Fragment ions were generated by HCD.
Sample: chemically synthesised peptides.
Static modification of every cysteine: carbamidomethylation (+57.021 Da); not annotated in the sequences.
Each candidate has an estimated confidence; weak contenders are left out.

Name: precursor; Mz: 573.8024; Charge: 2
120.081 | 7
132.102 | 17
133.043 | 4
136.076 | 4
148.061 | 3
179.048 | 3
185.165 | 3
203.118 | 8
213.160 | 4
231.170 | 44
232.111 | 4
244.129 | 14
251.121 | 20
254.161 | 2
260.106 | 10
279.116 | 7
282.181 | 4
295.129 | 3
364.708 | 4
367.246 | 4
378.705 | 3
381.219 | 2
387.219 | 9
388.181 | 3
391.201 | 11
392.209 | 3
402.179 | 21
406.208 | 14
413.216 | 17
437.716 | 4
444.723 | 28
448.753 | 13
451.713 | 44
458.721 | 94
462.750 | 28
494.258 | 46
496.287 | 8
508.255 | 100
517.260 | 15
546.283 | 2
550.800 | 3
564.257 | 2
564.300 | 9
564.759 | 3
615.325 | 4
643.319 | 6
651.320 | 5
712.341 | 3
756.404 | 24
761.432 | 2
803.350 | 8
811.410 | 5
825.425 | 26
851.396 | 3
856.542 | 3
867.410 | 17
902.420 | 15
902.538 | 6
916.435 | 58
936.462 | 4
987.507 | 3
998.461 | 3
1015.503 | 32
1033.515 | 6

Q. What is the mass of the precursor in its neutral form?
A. M = (m/z − 1.00728) × 2 = 1145.590 Da.

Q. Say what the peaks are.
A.
mz,ion
132.102,y1 +I
231.170,y2 +V
391.201,y3 +C
651.320,y5 +PY
936.462,y7 +RE
1033.515,y8 +P
517.260,y8++
367.246,b3 +LPR
496.287,b4 +E
756.404,b6 +PY
378.705,b6++
916.435,b7 +C
458.721,b7++
1015.503,b8 +V
508.255,b8++
213.160,y2-H2O
987.507,a8
232.111,int CV-CO
254.161,int PR
260.106,int CV
643.319,int PREPY
803.350,int PREPYC
133.043,Imm-C(cam)
136.076,Imm-Y

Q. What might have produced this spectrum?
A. LPREPYCVI, probability 0.99